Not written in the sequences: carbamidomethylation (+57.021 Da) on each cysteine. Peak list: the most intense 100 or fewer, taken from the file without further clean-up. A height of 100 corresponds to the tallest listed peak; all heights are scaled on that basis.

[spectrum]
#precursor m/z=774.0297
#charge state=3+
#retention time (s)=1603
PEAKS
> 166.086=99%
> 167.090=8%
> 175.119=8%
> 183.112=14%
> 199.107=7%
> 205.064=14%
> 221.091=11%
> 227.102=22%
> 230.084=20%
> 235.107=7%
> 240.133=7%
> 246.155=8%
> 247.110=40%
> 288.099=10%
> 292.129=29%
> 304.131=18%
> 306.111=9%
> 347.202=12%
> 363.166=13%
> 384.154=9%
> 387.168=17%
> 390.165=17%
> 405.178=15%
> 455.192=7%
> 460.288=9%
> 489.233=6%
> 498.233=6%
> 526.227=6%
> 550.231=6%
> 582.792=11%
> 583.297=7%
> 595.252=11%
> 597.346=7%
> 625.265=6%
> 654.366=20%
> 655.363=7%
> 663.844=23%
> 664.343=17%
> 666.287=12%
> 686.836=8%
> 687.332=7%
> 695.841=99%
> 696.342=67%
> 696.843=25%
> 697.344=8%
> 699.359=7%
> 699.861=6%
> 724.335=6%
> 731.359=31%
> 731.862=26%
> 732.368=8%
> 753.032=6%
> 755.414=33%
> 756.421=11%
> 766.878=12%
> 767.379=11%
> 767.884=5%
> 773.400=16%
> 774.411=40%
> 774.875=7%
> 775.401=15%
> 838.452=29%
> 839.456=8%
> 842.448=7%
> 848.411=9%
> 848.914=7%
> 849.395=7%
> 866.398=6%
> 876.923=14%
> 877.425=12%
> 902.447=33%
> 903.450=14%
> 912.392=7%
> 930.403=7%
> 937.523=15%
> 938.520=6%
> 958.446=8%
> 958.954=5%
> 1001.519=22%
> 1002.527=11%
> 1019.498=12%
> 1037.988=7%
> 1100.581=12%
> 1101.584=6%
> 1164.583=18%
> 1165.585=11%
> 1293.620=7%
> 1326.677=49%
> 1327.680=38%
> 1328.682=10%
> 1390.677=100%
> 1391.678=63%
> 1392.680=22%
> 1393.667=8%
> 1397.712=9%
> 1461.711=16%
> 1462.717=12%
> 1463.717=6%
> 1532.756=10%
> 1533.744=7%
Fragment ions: {"175.119": "y1", "246.155": "y2", "347.202": "y3", "460.288": "y4", "597.346": "y5", "654.366": "y6", "755.414": "y7", "902.447": "y8", "1001.519": "y9", "1164.583": "y10", "582.792": "y10^2", "1293.620": "y11", "1390.677": "y12", "695.841": "y12^2", "1461.711": "y13", "731.359": "y13^2", "1532.756": "y14", "766.878": "y14^2", "848.411": "y15^2", "876.923": "y16^2", "958.446": "y17^2", "247.110": "b2", "304.131": "b3", "405.178": "b4", "625.265": "b6", "930.403": "b9", "838.452": "y8-CH4SO", "937.523": "y9-CH4SO", "1100.581": "y10-CH4SO", "1326.677": "y12-CH4SO", "663.844": "y12-CH4SO^2", "686.836": "y12-H2O^2", "1397.712": "y13-CH4SO", "699.359": "y13-CH4SO^2", "183.112": "b2-CH4SO", "240.133": "b3-CH4SO", "387.168": "b4-H2O", "550.231": "b5-H2O", "866.398": "b9-CH4SO", "912.392": "b9-H2O", "199.107": "PE-CO internal", "205.064": "M(+15.99)G internal", "221.091": "YG internal", "227.102": "PE internal", "235.107": "YA internal", "288.099": "M(+15.99)GT-H2O internal", "292.129": "GYA internal", "306.111": "M(+15.99)GT internal", "363.166": "GYAA internal", "384.154": "YGY internal", "390.165": "PEY internal", "455.192": "YGYA internal", "489.233": "PEYV internal", "583.297": "y10^2 13C", "655.363": "y6 13C", "664.343": "y12-CH4SO^2 13C", "687.332": "y12-H2O^2 13C", "696.342": "y12^2 13C", "696.843": "y12^2 13C2", "697.344": "y12^2 13C3", "699.861": "y13-CH4SO^2 13C", "731.862": "y13^2 13C", "732.368": "y13^2 13C2", "756.421": "y7 13C", "767.379": "y14^2 13C", "767.884": "y14^2 13C2", "839.456": "y8-CH4SO 13C", "848.914": "y15^2 13C", "877.425": "y16^2 13C", "903.450": "y8 13C", "938.520": "y9-CH4SO 13C", "958.954": "y17^2 13C", "1002.527": "y9 13C", "1101.584": "y10-CH4SO 13C", "1165.585": "y10 13C", "1327.680": "y12-CH4SO 13C", "1328.682": "y12-CH4SO 13C2", "1391.678": "y12 13C", "1392.680": "y12 13C2", "1462.717": "y13 13C", "1463.717": "y13 13C2"}
Candidate: VM(+15.99)GTYGYAAPEYVM(+15.99)TGHLTAR 99%
Matched intensity: 82%; Bond coverage: 19 of 20; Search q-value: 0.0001; Residues the ladder does not order: V1-M2

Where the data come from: The sample under study is from Nicotiana benthamiana. Sample details: material: leaf; treatment: biotin labelling; extract: streptavidin enrichment of biotinylated proteins. Proteins were cut into peptides with trypsin. Spectra were acquired by HCD fragmentation; the instrument was Q Exactive.